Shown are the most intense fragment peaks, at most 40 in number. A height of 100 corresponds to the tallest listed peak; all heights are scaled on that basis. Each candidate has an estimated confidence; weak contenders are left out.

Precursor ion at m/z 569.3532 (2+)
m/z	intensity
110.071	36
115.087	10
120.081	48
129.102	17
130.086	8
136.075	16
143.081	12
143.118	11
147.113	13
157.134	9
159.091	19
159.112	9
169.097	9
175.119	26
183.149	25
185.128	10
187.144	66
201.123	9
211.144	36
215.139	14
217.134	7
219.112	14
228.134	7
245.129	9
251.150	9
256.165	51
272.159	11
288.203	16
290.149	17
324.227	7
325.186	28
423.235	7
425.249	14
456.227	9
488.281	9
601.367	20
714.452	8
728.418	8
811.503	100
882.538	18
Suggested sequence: AALAPLLAELR (99%)
Modifications: none
Formula: C52H92N14O14
Precursor mass error: +0.1 ppm
Measured neutral mass: 1136.692 Da
Cleavage: one end was not made by the enzyme
Order not fixed by the main ion series: A8-E9
Explained peaks: {"115.087": "a2+", "143.081": "b2+", "175.119": "y1+", "256.165": "b3+", "288.203": "y2+", "324.227": "int PLL", "488.281": "y4+", "601.367": "y5+", "714.452": "y6+", "811.503": "y7+", "882.538": "y8+"}

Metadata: The study covers Spodoptera frugiperda and Trichoplusia ni. Recorded for this sample: strain: Sf21; material: cells; extract: tryptic peptides, high pH reversed-phase prefractionated; method: MaxQuant Andromeda peak list, HCD FTMS. The proteins had been digested by trypsin. Processing: isotope clusters collapsed and converted to charge 1; other peaks left as measured.